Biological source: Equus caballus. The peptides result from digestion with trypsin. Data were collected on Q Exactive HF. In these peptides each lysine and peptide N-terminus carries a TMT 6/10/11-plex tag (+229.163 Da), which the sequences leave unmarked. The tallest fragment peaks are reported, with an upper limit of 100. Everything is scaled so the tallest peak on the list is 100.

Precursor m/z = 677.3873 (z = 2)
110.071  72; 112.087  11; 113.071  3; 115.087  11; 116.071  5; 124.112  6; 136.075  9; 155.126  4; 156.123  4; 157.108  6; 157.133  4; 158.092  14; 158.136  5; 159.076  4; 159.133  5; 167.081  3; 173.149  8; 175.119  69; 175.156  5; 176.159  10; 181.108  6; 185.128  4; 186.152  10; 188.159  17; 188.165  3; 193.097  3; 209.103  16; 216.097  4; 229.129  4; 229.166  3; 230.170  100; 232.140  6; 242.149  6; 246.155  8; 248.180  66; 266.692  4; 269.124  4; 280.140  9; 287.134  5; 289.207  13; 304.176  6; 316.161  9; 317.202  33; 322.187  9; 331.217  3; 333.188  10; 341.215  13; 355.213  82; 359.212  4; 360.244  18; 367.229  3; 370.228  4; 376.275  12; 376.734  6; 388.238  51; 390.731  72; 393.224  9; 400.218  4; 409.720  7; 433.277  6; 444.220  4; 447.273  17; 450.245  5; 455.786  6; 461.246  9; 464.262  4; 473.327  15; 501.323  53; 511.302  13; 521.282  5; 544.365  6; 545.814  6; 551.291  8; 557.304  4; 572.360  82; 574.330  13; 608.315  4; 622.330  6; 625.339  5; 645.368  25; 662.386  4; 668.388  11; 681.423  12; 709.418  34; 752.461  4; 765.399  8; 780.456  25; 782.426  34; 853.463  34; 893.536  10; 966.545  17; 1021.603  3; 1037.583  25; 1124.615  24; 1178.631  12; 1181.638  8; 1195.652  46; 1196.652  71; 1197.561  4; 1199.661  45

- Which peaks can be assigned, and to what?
  110.071 is immonium H, 112.087 is immonium R-NH3, 157.108 is y1-H2O, 157.133 is internal AL-CO, 158.092 is y1-NH3, 159.076 is internal SA, 175.119 is y1, 181.108 is internal AH-CO, 185.128 is internal AL, 209.103 is internal AH, 216.097 is internal QS, 229.129 is y2-NH3, 230.170 is intact tag, 242.149 is internal LQ, 246.155 is y2, 269.124 is internal QSA-H2O, 280.140 is internal AHA, 287.134 is internal QSA, 289.207 is a1, 316.161 is y3-NH3, 317.202 is b1, 322.187 is internal LAH, 333.188 is y3, 355.213 is b5++, 360.244 is a2, 370.228 is b2-H2O, 388.238 is b2, 390.731 is b6++, 393.224 is internal ALAH, 400.218 is internal ALQS, 444.220 is y4-NH3, 447.273 is b7++, 450.245 is internal HALQ, 461.246 is y4, 473.327 is a3, 501.323 is b3, 511.302 is b8++, 544.365 is a4, 545.814 is b9-H2O++, 557.304 is y5-NH3, 572.360 is b4, 574.330 is y5, 645.368 is y6, 668.388 is parent-H2O++, 681.423 is a5, 709.418 is b5, 752.461 is a6, 765.399 is y7-NH3, 780.456 is b6, 782.426 is y7, 853.463 is y8, 893.536 is b7, 966.545 is y9, 1021.603 is b8, 1037.583 is y10

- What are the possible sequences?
  SALAHALQSAR [0.99]

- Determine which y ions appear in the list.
  y1, y2, y3, y4, y5, y6, y7, y8, y9 and y10.

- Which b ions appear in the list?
  b1, b2, b3, b4, b5, b6, b7 and b8.

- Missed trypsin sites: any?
  No site was missed.